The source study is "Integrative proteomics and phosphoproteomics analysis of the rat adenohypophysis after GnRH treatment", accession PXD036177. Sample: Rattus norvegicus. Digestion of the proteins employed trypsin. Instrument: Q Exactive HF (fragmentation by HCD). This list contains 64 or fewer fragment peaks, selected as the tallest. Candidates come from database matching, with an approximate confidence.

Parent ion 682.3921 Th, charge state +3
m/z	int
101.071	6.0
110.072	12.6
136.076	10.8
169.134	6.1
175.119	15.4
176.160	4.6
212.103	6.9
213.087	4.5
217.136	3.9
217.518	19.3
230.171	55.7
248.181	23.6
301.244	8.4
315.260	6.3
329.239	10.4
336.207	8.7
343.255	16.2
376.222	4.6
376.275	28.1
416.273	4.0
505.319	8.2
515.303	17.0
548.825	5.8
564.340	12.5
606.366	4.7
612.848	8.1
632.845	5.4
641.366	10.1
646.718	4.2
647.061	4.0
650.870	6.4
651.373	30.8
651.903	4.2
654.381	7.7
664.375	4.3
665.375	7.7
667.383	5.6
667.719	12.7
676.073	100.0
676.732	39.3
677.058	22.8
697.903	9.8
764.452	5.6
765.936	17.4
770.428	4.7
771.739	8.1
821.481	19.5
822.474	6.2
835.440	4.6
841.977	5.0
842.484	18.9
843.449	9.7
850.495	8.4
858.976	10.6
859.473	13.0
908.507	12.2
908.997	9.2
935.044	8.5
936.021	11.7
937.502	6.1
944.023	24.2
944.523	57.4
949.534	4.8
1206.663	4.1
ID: [+229.1629]-VADRPVTQQGLSGMK[+229.1629] (almost certain)
Modifications: a TMT 6/10/11-plex tag on the N-terminus and a TMT 6/10/11-plex tag on K15
Calculated mass: 2044.1505 Da
Mass error: +1.9 ppm
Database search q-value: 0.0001
Protein's organism: Rattus norvegicus
Order not shown by the fragments: A2-D3, P5-Q8, G13-M14
Peak identities: 230.171 [intact tag], 651.373 [y4], 376.275 [y1], 821.481 [y6], 765.936 [y12(2+)], 515.303 [b3], 859.473 [y14(2+) M+1], 564.340 [y3], 858.976 [y14(2+)], 329.239 [b1], 641.366 [b10(2+)], 697.903 [b11(2+)], 336.207 [b4(2+)], 301.244 [a1], 850.495 [b6-NH3], 612.848 [b9(2+)], 654.381 [b4-NH3], 101.071 [immonium Q], 548.825 [b8(2+)], 764.452 [y5], 632.845 [b10-NH3(2+)], 949.534 [y7], 376.222 [b5-NH3(2+)], 835.440 [b14(2+)], 1206.663 [b9-H2O]